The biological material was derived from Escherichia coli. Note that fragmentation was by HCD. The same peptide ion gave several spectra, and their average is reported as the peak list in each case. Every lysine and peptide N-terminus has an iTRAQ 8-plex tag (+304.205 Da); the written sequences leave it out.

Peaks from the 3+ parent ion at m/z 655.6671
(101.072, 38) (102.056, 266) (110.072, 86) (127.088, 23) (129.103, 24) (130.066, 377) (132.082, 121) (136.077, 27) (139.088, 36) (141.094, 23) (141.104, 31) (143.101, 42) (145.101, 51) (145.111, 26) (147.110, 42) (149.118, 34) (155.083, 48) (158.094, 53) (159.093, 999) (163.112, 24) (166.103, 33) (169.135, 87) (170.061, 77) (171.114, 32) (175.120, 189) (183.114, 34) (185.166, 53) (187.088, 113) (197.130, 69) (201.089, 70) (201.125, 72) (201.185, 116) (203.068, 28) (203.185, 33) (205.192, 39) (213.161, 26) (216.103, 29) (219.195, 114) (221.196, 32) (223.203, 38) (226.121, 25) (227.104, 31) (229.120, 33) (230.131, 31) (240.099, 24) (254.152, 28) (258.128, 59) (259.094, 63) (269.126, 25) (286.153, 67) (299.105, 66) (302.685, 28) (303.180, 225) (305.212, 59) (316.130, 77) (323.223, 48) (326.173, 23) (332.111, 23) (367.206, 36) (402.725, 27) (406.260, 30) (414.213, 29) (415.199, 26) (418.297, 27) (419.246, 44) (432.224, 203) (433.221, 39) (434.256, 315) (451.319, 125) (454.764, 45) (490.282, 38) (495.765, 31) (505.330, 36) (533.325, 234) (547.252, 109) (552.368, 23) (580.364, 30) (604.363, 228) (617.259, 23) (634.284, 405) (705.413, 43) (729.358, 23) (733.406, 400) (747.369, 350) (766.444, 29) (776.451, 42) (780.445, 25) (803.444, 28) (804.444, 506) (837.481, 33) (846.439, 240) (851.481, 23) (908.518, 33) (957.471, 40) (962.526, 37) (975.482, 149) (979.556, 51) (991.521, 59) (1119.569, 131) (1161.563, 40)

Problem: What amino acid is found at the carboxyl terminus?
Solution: Arginine, R.

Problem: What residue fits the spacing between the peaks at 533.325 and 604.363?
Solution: Peak-to-peak difference 71.038; matches alanine (A), residue mass 71.037.

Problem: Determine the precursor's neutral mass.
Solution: Neutral mass: 1963.979 Da; formula: (m/z − 1.00728) × 3.

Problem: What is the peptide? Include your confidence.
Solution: EVAEAWEVLSDEQR, high

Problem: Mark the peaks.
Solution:
159.093 → W immonium
804.444 → b5
634.284 → y5
733.406 → b4
747.369 → y6
434.256 → b1
102.056 → E immonium
846.439 → y7
533.325 → b2
604.363 → b3
303.180 → y2
432.224 → y3
175.120 → y1
975.482 → y8
1119.569 → b7
547.252 → y4
316.130 → internal-WE
201.125 → internal-LS
201.089 → internal-AE
286.153 → y2-NH3
305.212 → cleaved tag
258.128 → internal-AW
158.094 → y1-NH3
185.166 → internal-VL-CO
705.413 → a4
776.451 → a5
957.471 → y8-H2O
1161.563 → y9
433.221 → y3 isotope
101.072 → Q immonium
505.330 → a2
183.114 → internal-LS-H2O
229.120 → internal-EV
171.114 → internal-VA
230.131 → internal-AW-CO
406.260 → a1
414.213 → y3-H2O
203.068 → internal-SD
213.161 → internal-VL
415.199 → y3-NH3
617.259 → y5-NH3
332.111 → internal-SDE
729.358 → y6-H2O

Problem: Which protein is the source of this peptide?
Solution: Curved DNA-binding protein (cbpA, P36659), residues 48 to 61.

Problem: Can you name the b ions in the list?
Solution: b1, b2, b3, b4, b5 and b7.

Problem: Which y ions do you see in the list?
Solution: y1, y2, y3, y4, y5, y6, y7, y8 and y9.